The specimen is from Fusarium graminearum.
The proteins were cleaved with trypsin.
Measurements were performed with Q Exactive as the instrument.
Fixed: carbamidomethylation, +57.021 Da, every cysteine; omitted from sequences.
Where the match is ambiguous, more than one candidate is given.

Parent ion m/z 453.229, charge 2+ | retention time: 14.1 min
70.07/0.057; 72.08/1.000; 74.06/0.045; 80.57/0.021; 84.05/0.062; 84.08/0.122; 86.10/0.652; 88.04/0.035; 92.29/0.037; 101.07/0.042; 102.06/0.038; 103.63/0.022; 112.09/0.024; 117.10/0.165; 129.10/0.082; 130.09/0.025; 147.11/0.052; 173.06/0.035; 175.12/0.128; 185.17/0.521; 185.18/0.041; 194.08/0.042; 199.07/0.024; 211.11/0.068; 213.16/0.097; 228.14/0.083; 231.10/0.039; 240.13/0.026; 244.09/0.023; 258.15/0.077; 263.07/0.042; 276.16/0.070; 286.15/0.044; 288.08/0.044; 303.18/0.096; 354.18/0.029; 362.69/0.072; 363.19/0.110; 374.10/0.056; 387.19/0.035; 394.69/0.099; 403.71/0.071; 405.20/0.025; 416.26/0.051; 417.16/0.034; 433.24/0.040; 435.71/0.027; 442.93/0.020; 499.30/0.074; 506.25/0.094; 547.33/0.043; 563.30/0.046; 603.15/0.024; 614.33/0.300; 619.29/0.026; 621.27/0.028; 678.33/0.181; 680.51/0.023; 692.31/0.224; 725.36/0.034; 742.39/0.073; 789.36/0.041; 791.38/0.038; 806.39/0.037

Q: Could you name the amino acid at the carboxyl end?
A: Arginine (R)

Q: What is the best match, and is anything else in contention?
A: VQDM(ox)IQR
Estimated probability: 0.99

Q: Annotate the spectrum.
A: 72.08: imm. V, 84.05: imm. Q-NH3, 86.10: imm. L/I, 88.04: imm. D, 101.07: imm. Q, 112.09: imm. R-NH3, 175.12: y1, 211.11: b2-NH3, 228.14: b2, 244.09: int. QD, 263.07: int. DM(ox), 286.15: y2-NH3, 303.18: y2, 394.69: y6-H2O^2, 416.26: y3, 499.30: y4-CH4SO, 563.30: y4, 614.33: y5-CH4SO, 678.33: y5, 742.39: y6-CH4SO, 789.36: y6-NH3, 806.39: y6

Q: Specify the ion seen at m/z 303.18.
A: The peak at m/z 303.18 is the ion y2, which here means the last 2 residues (QR), charge 1+.